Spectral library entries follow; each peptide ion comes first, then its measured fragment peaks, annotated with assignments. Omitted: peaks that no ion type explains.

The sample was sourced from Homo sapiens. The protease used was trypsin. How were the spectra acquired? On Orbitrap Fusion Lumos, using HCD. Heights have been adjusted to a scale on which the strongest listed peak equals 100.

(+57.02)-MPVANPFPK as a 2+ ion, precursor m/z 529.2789
120.08(9) "immonium F"
129.10(17) "y(1)-H2O"
130.09(4) "y(1)-NH3"
147.11(13) "y(1)"
161.08(86) "a(1)"
169.13(23) "internal-PV-CO"
197.13(12) "internal-PV"
217.13(6) "internal-PF-CO"
226.16(18) "y(2)-H2O"
244.17(84) "y(2)"
245.13(4) "internal-PF"
258.13(8) "a(2)"
268.17(4) "internal-PVA"
283.14(6) "internal-ANP"
286.12(6) "b(2)"
359.17(5) "internal-NPF"
382.21(22) "internal-PVAN"
385.19(7) "b(3)"
391.24(6) "y(3)"
435.25(34) "y(8)++"
456.23(6) "b(4)"
479.27(9) "internal-PVANP"
488.29(35) "y(4)"
553.25(3) "b(5)-NH3"
570.27(25) "b(5)"
585.31(5) "y(5)-NH3"
602.33(12) "y(5)"
626.34(16) "internal-PVANPF"
673.37(44) "y(6)"
772.44(37) "y(7)"
852.47(7) "y(8)-NH3"
869.49(100) "y(8)"
Confidence: 90%